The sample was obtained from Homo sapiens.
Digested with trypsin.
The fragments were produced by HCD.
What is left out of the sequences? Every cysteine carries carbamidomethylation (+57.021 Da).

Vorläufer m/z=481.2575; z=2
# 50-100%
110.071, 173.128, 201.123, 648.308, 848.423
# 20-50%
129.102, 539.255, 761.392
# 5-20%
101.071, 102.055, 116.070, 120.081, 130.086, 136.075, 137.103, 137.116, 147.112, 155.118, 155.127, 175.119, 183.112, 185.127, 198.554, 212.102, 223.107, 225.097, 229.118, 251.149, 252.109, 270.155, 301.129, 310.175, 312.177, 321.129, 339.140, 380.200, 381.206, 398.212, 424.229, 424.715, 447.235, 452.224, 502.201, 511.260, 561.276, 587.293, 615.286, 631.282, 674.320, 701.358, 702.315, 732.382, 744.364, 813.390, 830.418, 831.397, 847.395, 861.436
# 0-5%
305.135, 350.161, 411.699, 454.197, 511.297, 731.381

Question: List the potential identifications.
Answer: ISLSNHYK, 99%

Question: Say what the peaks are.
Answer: immonium H = 110.071 | y1-H2O = 129.102 | y1-NH3 = 130.086 | immonium Y = 136.075 | y1 = 147.112 | a2 = 173.128 | b2-H2O = 183.112 | b2 = 201.123 | internal-NH = 252.109 | internal-HY = 301.129 | y2 = 310.175 | internal-SNH-H2O = 321.129 | internal-SNH = 339.140 | y7++ = 424.715 | y3 = 447.235 | internal-LSNH = 452.224 | internal-SNHY = 502.201 | y4 = 561.276 | y5-NH3 = 631.282 | y5 = 648.308 | y6-NH3 = 744.364 | y6 = 761.392 | y7-H2O = 830.418 | y7-NH3 = 831.397 | y7 = 848.423

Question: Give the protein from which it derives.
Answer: Oxysterol-binding protein-related protein 11 (OSBPL11, Q9BXB4), residues 300 to 307.

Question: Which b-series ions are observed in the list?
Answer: b2.